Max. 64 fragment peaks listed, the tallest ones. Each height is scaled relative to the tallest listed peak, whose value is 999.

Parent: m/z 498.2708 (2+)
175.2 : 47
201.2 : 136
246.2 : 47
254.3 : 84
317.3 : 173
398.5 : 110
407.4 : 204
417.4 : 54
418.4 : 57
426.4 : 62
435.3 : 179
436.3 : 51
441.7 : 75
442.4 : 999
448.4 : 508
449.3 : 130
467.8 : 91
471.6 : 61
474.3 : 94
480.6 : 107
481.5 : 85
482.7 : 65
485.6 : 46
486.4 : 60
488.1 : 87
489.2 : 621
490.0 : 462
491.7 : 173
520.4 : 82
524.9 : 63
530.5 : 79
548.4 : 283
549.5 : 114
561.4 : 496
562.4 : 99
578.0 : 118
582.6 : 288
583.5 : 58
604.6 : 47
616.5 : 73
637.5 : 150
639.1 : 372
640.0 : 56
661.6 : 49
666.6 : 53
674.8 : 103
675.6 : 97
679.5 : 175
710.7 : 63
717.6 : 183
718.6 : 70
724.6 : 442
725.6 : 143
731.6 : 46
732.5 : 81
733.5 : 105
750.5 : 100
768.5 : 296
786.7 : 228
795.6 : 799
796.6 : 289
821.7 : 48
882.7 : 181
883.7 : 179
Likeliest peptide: LSAYLMAAR [99%]
Modified residues: none | Chemical formula: C44H74N12O12S | Calculated mass: 994.5270 Da | Backbone bonds with an ion: 8 of 8 | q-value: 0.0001 | Measured neutral mass: 994.527 Da | Order not shown by the fragments: none
Peak labels: 795.6 y7, 489.2 precursor-H2O²⁺, 448.4 y4, 561.4 y5, 724.6 y6, 796.6 y7 isotope, 548.4 b5, 407.4 a4, 882.7 y8, 435.3 b4, 679.5 b6, 317.3 y3, 725.6 y6 isotope, 201.2 b2, 449.3 y4 isotope, 549.5 b5 isotope, 398.5 y7²⁺, 750.5 b7, 562.4 y5 isotope, 254.3 b3-H2O, 520.4 a5, 732.5 b7-H2O, 530.5 b5-H2O, 417.4 b4-H2O, 436.3 b4 isotope, 821.7 b8, 175.2 y1, 246.2 y2

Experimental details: Sample origin: Selaginella moellendorffii. Cleaved with trypsin. Mass spectrometer: Orbitrap Fusion Lumos. Fragment m/z values are accurate only to about 0.5.